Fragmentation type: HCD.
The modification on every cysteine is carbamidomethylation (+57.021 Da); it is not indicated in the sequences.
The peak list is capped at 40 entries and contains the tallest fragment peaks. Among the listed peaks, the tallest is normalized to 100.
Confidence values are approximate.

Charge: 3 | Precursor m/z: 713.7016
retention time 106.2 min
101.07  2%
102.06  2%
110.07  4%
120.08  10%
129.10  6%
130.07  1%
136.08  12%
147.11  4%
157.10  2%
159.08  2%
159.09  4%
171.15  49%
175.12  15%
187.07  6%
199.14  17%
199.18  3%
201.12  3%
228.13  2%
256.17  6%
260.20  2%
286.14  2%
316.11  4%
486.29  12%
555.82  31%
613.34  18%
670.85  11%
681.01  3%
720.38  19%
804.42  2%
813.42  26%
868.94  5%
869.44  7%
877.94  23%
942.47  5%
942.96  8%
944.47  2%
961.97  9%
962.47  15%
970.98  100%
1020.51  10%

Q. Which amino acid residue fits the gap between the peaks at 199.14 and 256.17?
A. Gap 57.03: glycine (G), residue mass 57.02.

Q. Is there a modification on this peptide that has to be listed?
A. No.

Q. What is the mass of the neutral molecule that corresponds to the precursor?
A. 2138.083 Da [(m/z − 1.00728) × 3].

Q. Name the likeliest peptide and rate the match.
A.
- VVGEEWVDDHSRETVILR, almost certain, 99%

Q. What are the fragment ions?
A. 175.12 is y1+; 555.82 is y9++; 613.34 is y10++; 670.85 is y11++; 720.38 is y12++; 813.42 is y13++; 877.94 is y14++; 942.47 is y15++; 970.98 is y16++; 1020.51 is y17++; 199.14 is b2+; 256.17 is b3+; 804.42 is y13-H2O++; 868.94 is y14-H2O++; 869.44 is y14-NH3++; 961.97 is y16-H2O++; 962.47 is y16-NH3++; 171.15 is a2+; 129.10 is VG-CO internal; 157.10 is VG internal; 159.08 is GE-CO internal; 187.07 is GE internal; 201.12 is TV internal; 286.14 is VGE internal; 316.11 is GEE internal; 102.06 is immonium E; 110.07 is immonium H; 159.09 is immonium W; 942.96 is y15++ iso1

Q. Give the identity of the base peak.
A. m/z 970.98 is identified as y16++, representing the last 16 residues (GEEWVDDHSRETVILR), charge 2+.

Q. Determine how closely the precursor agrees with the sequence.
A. The calculated m/z is 713.6992, so the error is +3.4 ppm.

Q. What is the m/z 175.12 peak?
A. The signal at m/z 175.12 corresponds to y1+, namely the last residue (R), charge 1+.

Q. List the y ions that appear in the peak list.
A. y1, y9, y10, y11, y12, y13, y14, y15, y16 and y17.